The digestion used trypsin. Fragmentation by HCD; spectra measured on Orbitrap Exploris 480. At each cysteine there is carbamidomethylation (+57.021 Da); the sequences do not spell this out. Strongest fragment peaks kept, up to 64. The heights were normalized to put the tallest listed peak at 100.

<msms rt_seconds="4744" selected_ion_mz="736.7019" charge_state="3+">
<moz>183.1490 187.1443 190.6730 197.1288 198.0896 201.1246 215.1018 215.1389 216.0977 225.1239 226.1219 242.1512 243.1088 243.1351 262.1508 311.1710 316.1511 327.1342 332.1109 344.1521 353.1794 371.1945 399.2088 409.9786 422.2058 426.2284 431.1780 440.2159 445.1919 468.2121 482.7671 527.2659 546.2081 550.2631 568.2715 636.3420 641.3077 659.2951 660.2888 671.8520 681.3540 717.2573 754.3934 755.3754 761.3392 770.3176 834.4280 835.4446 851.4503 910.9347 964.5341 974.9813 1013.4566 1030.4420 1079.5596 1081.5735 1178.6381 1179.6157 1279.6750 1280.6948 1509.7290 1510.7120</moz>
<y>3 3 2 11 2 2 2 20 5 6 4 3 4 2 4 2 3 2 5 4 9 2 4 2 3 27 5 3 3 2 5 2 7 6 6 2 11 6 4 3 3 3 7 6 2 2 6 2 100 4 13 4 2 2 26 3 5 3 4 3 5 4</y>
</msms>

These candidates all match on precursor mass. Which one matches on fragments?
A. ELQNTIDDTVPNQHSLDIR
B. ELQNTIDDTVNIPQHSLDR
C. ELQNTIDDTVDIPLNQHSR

Pick C, ELQNTIDDTVDIPLNQHSR. Match counts for b and y ions: 7 for A, 7 for B and 16 for C.

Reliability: 0.99
Peaks accounted for: 851.4503 y7, 426.2284 y7 2+, 1079.5596 y9, 215.1389 a2, 964.5341 y8, 641.3077 y5, 353.1794 b3-H2O, 754.3934 y6, 568.2715 b5-H2O, 225.1239 b2-H2O, 834.4280 y7-NH3, 755.3754 y13 2+, 1178.6381 y10, 431.1780 DDTV internal, 216.0977 NT internal, 1509.7290 y13, 332.1109 DDT internal, 482.7671 y8 2+, 399.2088 y3, 262.1508 y2, 243.1088 QN internal, 910.9347 y16-NH3 2+, 974.9813 y17-NH3 2+, 1279.6750 y11, 316.1511 DTV internal, 445.1919 TIDD internal, 681.3540 b6-H2O, 242.1512 LQ internal, 201.1246 TV internal, 243.1351 b2, 468.2121 b4-NH3, 1013.4566 b9-NH3, 527.2659 y4, 215.1018 VD internal, 371.1945 b3